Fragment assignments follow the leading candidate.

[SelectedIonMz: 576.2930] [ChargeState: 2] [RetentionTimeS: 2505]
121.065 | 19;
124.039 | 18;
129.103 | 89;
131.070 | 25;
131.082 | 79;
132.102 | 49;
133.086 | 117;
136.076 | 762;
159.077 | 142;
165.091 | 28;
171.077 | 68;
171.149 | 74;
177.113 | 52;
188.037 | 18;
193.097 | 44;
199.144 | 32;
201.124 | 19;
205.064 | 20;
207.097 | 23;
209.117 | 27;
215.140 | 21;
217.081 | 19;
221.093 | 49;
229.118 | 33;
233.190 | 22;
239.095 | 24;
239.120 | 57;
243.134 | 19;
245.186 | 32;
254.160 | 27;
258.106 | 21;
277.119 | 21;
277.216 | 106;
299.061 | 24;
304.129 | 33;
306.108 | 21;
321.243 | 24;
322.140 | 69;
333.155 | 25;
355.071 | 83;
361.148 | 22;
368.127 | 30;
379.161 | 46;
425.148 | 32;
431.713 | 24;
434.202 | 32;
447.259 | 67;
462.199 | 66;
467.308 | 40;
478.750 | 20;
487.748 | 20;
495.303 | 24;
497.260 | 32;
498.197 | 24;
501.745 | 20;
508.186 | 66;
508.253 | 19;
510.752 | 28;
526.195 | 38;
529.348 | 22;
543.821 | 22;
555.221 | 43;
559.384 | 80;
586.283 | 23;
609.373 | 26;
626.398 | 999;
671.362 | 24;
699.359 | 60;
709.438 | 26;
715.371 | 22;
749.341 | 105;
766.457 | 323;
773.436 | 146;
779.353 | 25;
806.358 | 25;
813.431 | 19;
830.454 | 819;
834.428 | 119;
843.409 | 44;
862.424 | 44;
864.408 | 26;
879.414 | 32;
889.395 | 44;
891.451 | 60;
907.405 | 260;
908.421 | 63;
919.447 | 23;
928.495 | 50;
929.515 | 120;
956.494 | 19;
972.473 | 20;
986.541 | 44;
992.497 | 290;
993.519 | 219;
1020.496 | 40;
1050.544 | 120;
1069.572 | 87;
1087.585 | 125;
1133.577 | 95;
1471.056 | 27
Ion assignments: 131.082 a2 | 132.102 y1 | 136.076 imm Y | 159.077 b2 | 193.097 GY-CO internal | 205.064 GM(ox) internal | 221.093 GY internal | 245.186 y2 | 254.160 PR internal | 304.129 b3-H2O | 322.140 b3 | 361.148 b4-H2O | 368.127 YGM(ox) internal | 379.161 b4 | 425.148 GYGM(ox) internal | 462.199 b5-CH4SO | 495.303 PRQI internal | 497.260 y8²⁺ | 501.745 b9-H2O²⁺ | 508.186 b5-H2O | 510.752 b9²⁺ | 526.195 b5 | 529.348 y4 | 609.373 y5-NH3 | 626.398 y5 | 709.438 y6-CH4SO | 766.457 y7-CH4SO | 773.436 y6 | 779.353 b7 | 813.431 y7-NH3 | 830.454 y7 | 843.409 b8-CH4SO | 879.414 a8 | 889.395 b8-H2O | 907.405 b8 | 929.515 y8-CH4SO | 956.494 b9-CH4SO | 986.541 y9-CH4SO | 992.497 a9 | 993.519 y8 | 1020.496 b9 | 1050.544 y9
Potential peptides:
1) TGYGM(ox)PRQIL | 0.99
Molecular formula: C50H82N14O15S
Theoretical neutral mass: 1150.5805 Da
Mass error: -7.8 ppm
Intensity explained: 68%
Bonds covered: 9 of 9
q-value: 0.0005
Protein match: Transgelin-2 (TAGLN2, P37802)
Residues: 190-199
Order taken from the database: none

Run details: This one is from Homo sapiens. Experimental condition: strain: SU-DIPG35; material: cultured cells; health: diffuse intrinsic pontine glioma; medium: tumor stem medium; extract: HLA-A2 peptide pull-down (BB7.2); method: Q Exactive Plus, nanoLC-MS/MS DDA. The peptides were not produced by a protease digestion step.